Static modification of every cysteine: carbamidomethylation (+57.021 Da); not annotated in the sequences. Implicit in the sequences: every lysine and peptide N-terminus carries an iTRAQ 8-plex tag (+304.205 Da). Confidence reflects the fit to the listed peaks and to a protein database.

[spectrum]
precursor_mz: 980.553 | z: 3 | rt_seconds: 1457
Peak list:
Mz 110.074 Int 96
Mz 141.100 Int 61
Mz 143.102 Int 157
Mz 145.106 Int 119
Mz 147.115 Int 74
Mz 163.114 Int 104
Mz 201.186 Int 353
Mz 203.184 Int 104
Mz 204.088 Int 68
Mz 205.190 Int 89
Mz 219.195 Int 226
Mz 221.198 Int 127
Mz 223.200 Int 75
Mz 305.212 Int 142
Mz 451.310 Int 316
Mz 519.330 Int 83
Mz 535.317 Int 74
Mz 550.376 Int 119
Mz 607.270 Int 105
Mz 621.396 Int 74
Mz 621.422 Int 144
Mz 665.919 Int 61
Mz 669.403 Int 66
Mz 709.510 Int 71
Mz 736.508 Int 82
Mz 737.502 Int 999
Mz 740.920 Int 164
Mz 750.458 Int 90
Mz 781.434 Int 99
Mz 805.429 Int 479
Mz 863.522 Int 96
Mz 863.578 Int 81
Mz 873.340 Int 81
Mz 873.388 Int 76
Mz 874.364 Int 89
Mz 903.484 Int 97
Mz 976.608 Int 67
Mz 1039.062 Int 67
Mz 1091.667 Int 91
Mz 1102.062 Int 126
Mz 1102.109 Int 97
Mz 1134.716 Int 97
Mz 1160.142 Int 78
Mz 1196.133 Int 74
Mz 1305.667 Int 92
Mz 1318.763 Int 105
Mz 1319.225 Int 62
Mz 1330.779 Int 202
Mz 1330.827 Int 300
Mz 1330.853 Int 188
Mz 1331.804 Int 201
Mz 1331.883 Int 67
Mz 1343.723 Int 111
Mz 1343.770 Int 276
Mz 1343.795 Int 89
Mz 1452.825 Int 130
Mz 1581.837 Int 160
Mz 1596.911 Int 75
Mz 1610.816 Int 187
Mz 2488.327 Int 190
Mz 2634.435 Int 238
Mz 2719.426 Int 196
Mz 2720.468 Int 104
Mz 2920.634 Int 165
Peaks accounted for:
ion	m/z
imm. H	110.074
cleaved tag	305.212
y1	451.310
y2	550.376
y3	621.422
y10++	665.919
a1	709.510
b1	737.502
b7++	740.920
y4	750.458
b8++	805.429
b10++	903.484
y6	976.608
b13++	1039.062
b4	1091.667
y17++	1102.109
y8	1134.716
b15++	1160.142
y10	1330.827
b6	1343.770
y12	1596.911
Best match: KPWAHDHEPVGTLLEAVK (0.99)
Molecular formula: C114[13C]21H215N34[15N]3O35 | Share of listed intensity explained: 43% | Bonds covered: 12 of 17 | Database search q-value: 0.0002 | Precursor neutral mass: 2938.637 Da

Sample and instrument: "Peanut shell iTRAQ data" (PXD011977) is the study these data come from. Taxon: Arachis hypogaea. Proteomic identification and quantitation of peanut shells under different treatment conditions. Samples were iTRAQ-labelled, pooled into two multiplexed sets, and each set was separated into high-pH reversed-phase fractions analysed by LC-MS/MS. The digestion used trypsin. Instrument = TripleTOF 5600.